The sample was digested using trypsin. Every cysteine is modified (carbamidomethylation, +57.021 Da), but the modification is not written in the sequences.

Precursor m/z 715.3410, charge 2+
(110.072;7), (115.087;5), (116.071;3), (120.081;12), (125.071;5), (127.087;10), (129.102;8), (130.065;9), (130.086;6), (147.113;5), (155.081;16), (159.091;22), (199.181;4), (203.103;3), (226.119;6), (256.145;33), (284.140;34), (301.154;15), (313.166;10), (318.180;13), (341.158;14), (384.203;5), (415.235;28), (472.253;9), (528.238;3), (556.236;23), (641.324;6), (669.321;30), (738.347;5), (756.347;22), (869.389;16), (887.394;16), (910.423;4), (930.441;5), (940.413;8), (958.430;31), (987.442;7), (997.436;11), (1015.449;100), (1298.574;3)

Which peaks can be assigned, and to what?
1015.449: b10, 284.140: internal PW, 256.145: internal PW-CO, 958.430: b9, 669.321: b6, 415.235: y3, 556.236: b5, 756.347: b7, 159.091: Imm-W, 887.394: b8, 155.081: internal GP, 869.389: b8-H2O, 341.158: internal GPW, 318.180: y2, 997.436: b10-H2O, 127.087: internal GP-CO, 472.253: y4, 940.413: b9-H2O, 110.072: Imm-H, 226.119: internal AGP, 641.324: a6, 738.347: b7-H2O, 1298.574: b12, 528.238: a5, 203.103: b2

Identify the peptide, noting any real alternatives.
TTTDHISMAGPWL (prob. 0.99)